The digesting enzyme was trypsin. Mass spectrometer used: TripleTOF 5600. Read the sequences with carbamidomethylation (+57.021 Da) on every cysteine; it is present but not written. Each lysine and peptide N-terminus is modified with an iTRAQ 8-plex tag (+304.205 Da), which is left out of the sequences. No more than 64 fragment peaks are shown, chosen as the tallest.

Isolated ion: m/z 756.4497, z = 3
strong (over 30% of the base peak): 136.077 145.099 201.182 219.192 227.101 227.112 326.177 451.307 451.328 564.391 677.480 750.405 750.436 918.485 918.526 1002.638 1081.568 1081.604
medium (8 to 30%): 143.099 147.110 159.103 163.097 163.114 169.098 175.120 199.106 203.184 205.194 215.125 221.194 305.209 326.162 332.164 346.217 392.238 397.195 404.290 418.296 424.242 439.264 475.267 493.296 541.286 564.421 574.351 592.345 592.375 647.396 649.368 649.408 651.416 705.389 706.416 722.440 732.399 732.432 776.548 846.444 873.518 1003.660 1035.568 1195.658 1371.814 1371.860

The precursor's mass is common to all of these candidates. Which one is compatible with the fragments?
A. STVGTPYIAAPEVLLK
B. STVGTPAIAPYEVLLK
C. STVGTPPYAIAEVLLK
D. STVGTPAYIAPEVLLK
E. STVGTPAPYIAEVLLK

D (STVGTPAYIAPEVLLK). Counting the matched b and y ions gives 7 for A, 7 for B, 6 for C, 9 for D and 7 for E.

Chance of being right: 99%
Ion assignments:
136.077 Imm-Y
305.209 cleaved tag
392.238 b1
451.307 y1
493.296 b2
564.391 y2
574.351 b3-18
592.345 b3
649.368 b4
677.480 y3
732.432 b5-18
750.436 b5
776.548 y4
918.526 b7
1002.638 y6
1081.568 b8